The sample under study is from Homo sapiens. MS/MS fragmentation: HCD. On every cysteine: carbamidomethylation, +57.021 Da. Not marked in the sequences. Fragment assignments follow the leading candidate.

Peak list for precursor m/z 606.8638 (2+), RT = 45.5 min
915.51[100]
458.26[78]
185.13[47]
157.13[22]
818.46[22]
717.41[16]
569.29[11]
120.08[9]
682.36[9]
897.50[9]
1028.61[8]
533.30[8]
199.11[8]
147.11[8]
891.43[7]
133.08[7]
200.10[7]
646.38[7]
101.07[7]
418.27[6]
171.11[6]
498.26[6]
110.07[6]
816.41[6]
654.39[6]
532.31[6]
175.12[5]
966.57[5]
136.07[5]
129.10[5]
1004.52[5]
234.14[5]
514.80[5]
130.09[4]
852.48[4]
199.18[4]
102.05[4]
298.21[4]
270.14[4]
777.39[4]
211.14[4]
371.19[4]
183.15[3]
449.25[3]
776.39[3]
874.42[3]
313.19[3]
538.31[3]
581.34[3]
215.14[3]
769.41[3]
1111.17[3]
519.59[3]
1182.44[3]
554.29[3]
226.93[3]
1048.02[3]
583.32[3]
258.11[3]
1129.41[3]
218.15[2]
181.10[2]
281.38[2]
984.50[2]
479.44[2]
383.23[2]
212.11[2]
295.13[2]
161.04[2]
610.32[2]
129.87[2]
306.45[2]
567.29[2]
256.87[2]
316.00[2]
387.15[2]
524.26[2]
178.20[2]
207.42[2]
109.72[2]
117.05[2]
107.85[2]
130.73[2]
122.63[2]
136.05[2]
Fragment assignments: y(1) (147.11), y(2) (234.14), y(4) (418.27), y(5) (533.30), y(6) (646.38), y(7) (717.41), y(8) (818.46), y(9) (915.51), y(9) 2+ (458.26), y(10) (1028.61), y(10) 2+ (514.80), b(2) (185.13), b(3) (298.21), y(1)-H2O (129.10), y(1)-NH3 (130.09), y(9)-H2O (897.50), y(9)-H2O 2+ (449.25), a(2) (157.13), int PT-CO (171.11), int PT-H2O (181.10), int PT (199.11), int PTA (270.14), int ALDA (371.19), int LPTA (383.23), int PTALD (498.26), int PTALDA (569.29)
Call: ALLPTALDALSK
Probability correct: 50%
Could also be: ALIPTALDALSK 50%
The I/L forms fit the peaks equally well.
Observed mass: 1211.713 Da